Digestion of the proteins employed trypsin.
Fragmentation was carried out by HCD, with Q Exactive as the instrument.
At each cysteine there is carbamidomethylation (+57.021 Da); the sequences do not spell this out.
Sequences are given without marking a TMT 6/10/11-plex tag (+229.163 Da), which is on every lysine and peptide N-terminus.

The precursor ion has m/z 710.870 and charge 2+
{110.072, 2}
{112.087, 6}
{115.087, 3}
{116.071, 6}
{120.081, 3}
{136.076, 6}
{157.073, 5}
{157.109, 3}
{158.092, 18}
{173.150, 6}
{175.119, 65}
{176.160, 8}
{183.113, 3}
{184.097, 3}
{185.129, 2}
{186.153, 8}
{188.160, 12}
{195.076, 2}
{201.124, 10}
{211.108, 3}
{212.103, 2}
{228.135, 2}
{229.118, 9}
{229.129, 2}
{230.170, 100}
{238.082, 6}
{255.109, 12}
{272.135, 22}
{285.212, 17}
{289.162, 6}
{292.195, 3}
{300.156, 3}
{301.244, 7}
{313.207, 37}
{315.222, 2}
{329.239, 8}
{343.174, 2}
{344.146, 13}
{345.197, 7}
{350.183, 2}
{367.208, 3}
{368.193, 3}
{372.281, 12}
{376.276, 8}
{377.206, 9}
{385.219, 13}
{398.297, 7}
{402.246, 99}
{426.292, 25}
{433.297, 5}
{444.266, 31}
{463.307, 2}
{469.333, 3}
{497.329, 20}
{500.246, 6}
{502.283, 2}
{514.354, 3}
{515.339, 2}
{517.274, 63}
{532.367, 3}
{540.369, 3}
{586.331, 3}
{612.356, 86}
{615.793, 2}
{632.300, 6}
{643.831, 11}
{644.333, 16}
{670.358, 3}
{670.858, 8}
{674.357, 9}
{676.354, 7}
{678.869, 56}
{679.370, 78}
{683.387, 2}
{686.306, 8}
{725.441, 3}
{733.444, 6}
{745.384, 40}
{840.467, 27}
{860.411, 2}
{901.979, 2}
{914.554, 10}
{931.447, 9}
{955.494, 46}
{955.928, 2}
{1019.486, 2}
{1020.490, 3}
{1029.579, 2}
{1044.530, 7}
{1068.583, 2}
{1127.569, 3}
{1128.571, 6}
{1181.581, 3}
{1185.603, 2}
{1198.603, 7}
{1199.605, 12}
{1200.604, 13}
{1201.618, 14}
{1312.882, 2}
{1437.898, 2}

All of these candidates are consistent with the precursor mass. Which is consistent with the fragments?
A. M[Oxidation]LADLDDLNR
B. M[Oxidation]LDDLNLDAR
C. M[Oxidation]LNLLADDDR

Answer: A

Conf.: very high, 99%
Fragment matches: 230.170 tag ion, 402.246 y3, 612.356 b4-CH4SO, 679.370 parent-CH4SO++ isotope, 175.119 y1, 517.274 y4, 678.869 parent-CH4SO++, 955.494 b7-CH4SO, 745.384 y6, 840.467 b6-CH4SO, 426.292 b2-CH4SO, 272.135 y2-NH3, 497.329 b3-CH4SO, 158.092 y1-NH3, 385.219 y3-NH3, 344.146 int DLD, 931.447 y8, 377.206 b1, 1044.530 y9, 676.354 b4, 289.162 y2, 500.246 y4-NH3, 632.300 y5, 112.087 R-NH3 immonium, 157.109 y1-H2O, 725.441 b5-CH4SO, 300.156 int LAD, 1020.490 b7 isotope, 860.411 y7, 1068.583 b8-CH4SO, 1019.486 b7